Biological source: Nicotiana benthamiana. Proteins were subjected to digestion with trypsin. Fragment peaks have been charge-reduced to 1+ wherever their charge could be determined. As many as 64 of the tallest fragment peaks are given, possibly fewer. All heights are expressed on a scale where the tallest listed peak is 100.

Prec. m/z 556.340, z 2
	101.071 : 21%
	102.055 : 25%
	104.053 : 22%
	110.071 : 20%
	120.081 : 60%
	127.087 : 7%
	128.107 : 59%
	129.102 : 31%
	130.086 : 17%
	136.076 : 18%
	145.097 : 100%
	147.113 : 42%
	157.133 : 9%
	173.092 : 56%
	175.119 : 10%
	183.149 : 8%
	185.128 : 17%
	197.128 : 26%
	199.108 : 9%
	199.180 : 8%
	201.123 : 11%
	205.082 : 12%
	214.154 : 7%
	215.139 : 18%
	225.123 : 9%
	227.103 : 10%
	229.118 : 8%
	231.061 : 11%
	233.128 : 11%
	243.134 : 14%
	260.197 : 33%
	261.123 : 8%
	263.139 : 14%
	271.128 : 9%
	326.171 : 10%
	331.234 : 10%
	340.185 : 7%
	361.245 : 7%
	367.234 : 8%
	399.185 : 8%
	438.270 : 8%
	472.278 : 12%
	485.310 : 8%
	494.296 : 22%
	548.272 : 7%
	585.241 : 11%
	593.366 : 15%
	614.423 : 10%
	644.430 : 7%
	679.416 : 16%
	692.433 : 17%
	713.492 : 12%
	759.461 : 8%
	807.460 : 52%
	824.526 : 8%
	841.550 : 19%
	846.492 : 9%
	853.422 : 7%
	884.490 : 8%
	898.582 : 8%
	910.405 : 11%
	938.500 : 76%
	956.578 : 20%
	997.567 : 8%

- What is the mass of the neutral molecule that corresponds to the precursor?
  Evaluating 2 × (m/z − 1.00728) gives 1110.665 Da.

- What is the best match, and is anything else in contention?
  (ac)-LDQVQLLLK, fairly confident, 85%; other, doubtful, 15%

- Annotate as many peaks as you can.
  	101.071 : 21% Imm-Q
	102.055 : 25% unknown
	104.053 : 22% unknown
	110.071 : 20% unknown
	120.081 : 60% unknown
	127.087 : 7% unknown
	128.107 : 59% a1
	129.102 : 31% y1-H2O
	130.086 : 17% y1-NH3
	136.076 : 18% unknown
	145.097 : 100% unknown
	147.113 : 42% y1
	157.133 : 9% unknown
	173.092 : 56% unknown
	175.119 : 10% unknown
	183.149 : 8% unknown
	185.128 : 17% unknown
	197.128 : 26% unknown
	199.108 : 9% unknown
	199.180 : 8% unknown
	201.123 : 11% unknown
	205.082 : 12% unknown
	214.154 : 7% unknown
	215.139 : 18% unknown
	225.123 : 9% unknown
	227.103 : 10% unknown
	229.118 : 8% unknown
	231.061 : 11% unknown
	233.128 : 11% unknown
	243.134 : 14% a2
	260.197 : 33% y2
	261.123 : 8% unknown
	263.139 : 14% unknown
	271.128 : 9% b2
	326.171 : 10% unknown
	331.234 : 10% unknown
	340.185 : 7% unknown
	361.245 : 7% unknown
	367.234 : 8% unknown
	399.185 : 8% b3
	438.270 : 8% unknown
	472.278 : 12% unknown
	485.310 : 8% unknown
	494.296 : 22% unknown
	548.272 : 7% unknown
	585.241 : 11% unknown
	593.366 : 15% unknown
	614.423 : 10% y5
	644.430 : 7% unknown
	679.416 : 16% unknown
	692.433 : 17% unknown
	713.492 : 12% y6
	759.461 : 8% unknown
	807.460 : 52% unknown
	824.526 : 8% y7-NH3
	841.550 : 19% y7
	846.492 : 9% unknown
	853.422 : 7% unknown
	884.490 : 8% unknown
	898.582 : 8% unknown
	910.405 : 11% unknown
	938.500 : 76% unknown
	956.578 : 20% y8
	997.567 : 8% unknown

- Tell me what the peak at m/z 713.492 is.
  m/z 713.492 corresponds to y6, i.e. the last 6 residues (VQLLLK), charge 1+.

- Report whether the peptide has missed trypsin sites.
  Count: 0.

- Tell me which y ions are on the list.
  y1, y2, y5, y6, y7 and y8.